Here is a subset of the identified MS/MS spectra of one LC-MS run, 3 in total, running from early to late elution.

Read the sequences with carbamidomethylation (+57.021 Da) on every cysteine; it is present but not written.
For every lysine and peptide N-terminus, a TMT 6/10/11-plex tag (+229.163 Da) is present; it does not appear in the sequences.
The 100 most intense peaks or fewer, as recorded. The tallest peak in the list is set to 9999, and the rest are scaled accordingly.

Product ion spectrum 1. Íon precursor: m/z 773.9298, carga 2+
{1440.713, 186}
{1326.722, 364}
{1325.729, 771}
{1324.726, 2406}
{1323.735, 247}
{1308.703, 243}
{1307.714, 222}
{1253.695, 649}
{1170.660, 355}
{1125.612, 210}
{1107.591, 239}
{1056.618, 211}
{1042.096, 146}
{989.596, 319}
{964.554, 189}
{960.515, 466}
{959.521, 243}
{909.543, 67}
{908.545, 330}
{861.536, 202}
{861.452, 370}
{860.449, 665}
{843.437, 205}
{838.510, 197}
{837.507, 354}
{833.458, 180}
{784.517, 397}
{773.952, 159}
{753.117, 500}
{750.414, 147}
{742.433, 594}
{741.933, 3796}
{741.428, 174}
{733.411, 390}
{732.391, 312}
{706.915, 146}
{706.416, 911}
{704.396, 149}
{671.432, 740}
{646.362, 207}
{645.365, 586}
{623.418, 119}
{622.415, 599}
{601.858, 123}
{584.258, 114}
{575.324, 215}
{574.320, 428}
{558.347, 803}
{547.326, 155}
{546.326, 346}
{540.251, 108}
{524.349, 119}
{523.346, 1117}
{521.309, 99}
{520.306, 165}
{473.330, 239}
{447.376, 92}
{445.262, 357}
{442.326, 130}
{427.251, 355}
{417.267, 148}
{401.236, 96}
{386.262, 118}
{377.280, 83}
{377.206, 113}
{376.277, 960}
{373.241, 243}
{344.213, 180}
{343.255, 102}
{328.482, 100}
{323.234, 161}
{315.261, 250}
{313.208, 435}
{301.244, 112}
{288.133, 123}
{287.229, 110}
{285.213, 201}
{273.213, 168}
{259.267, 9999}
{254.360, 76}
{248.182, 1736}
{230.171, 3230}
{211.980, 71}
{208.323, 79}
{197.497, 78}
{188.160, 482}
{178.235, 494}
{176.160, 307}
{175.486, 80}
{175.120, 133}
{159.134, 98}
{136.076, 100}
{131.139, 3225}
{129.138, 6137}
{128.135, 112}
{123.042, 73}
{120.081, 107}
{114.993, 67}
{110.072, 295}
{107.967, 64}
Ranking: {"M[Oxidation]NFASQVFK with an M+1 precursor": 0.85}
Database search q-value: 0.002
Peak labels:
- y1, 376.277
- y2, 523.346
- y3, 622.415
- y5, 837.507
- y6, 908.545
- b1, 377.206
- b2-CH4SO, 427.251
- b3-CH4SO, 574.320
- b5-CH4SO, 732.391
- b6-CH4SO, 860.449
- b7-CH4SO, 959.521
- parent-CH4SO 2+, 741.428
- imm(F), 120.081
- cleaved tag, 230.171
- reporter ion, 128.135
- reporter ion, 129.138
- reporter ion, 131.139
- y1 isotope, 377.280
- y2 isotope, 524.349
- b3-CH4SO isotope, 575.324
- y3 isotope, 623.418
- parent-CH4SO 2+ isotope, 741.933
- parent-CH4SO 2+ 2nd isotope, 742.433
- y5 isotope, 838.510
- b6-CH4SO isotope, 861.452
- y6 isotope, 909.543

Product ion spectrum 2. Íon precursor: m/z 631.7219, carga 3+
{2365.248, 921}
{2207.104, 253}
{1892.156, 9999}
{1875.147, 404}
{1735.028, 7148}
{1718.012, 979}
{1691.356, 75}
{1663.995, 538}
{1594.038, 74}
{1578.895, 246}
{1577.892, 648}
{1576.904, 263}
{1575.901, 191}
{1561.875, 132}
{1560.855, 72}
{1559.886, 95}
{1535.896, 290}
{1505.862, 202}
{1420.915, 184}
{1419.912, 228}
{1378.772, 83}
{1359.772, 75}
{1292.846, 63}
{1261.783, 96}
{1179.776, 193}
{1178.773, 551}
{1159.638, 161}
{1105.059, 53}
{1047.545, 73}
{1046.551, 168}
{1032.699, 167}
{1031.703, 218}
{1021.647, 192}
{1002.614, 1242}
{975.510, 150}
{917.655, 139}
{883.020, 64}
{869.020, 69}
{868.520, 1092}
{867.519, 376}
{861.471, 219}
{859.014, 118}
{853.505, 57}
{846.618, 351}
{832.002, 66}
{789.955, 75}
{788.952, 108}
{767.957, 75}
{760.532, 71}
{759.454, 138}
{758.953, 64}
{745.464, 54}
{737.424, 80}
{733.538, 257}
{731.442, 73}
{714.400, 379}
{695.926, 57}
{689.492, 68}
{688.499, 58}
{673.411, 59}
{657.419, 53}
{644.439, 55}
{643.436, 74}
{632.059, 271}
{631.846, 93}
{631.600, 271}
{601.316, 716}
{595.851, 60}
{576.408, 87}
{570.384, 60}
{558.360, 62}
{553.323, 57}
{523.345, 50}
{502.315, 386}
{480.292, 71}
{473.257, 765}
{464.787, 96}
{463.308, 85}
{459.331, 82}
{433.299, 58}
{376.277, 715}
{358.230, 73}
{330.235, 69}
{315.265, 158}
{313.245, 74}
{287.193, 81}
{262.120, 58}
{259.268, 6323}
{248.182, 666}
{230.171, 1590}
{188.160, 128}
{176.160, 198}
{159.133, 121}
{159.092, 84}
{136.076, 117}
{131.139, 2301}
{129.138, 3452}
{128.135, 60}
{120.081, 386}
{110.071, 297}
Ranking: {"GADQIFNALKK with an M+1 precursor": 0.90}
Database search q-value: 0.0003
Peak labels:
- y1, 376.277
- y2, 733.538
- y3, 846.618
- y4, 917.655
- y4 2+, 459.331
- y5, 1031.703
- y6, 1178.773
- y8, 1419.912
- b1, 287.193
- b2, 358.230
- b3, 473.257
- b4, 601.316
- b5, 714.400
- b6, 861.471
- b7, 975.510
- b8, 1046.551
- b9, 1159.638
- b10 2+, 758.953
- y9-NH3 2+, 759.454
- a2, 330.235
- parent, 1892.156
- imm(F), 120.081
- cleaved tag, 230.171
- reporter ion, 128.135
- reporter ion, 129.138
- reporter ion, 131.139
- y5 isotope, 1032.699
- y6 isotope, 1179.776
- y8 isotope, 1420.915

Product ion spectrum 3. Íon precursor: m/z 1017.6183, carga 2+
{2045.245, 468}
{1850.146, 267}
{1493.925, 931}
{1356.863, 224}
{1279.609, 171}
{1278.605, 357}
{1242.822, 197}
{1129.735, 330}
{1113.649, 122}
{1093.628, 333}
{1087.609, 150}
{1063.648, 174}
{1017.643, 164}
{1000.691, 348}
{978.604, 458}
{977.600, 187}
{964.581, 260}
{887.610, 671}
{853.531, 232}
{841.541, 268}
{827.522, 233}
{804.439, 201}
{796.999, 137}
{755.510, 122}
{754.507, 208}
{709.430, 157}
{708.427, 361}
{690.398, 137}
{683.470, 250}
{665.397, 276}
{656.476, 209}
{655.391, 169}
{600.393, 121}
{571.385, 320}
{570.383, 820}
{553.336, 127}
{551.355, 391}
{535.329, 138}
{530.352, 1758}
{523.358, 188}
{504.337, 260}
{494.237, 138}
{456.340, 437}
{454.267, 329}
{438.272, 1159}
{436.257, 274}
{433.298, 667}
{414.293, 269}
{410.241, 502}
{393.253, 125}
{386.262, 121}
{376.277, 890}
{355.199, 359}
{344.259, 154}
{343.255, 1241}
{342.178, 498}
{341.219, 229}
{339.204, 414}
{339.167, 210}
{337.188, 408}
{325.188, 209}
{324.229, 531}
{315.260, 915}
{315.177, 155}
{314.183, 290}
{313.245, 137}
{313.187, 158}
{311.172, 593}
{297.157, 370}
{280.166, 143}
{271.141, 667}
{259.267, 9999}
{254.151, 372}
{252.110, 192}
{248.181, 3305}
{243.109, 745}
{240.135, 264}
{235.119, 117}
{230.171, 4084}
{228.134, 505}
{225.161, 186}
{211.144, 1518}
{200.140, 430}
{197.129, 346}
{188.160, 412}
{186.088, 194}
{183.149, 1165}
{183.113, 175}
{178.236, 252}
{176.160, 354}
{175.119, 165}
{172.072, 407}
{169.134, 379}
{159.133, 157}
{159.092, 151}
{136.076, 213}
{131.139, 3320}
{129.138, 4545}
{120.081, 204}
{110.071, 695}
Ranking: {"IINIASVN[Deamidated]GLVGFAGK with an M+2 precursor": 0.85}
Peak labels:
- y1, 376.277
- y2, 433.298
- y3, 504.337
- y5, 708.427
- y8, 977.600
- b1, 343.255
- b2, 456.340
- b3, 570.383
- b4, 683.470
- b5, 754.507
- b6, 841.541
- a1, 315.260
- imm(F), 120.081
- cleaved tag, 230.171
- reporter ion, 129.138
- reporter ion, 131.139
- b1 isotope, 344.259
- b3 isotope, 571.385
- y5 isotope, 709.430
- b5 isotope, 755.510
- y8 isotope, 978.604

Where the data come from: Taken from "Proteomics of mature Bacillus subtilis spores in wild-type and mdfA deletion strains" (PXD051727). The sample under study is from Bacillus subtilis PY79. The sample: strain: PY79; material: mature spores; extract: high pH reversed-phase peptide fraction; fraction: 7. Protease: trypsin. Run on Orbitrap Fusion.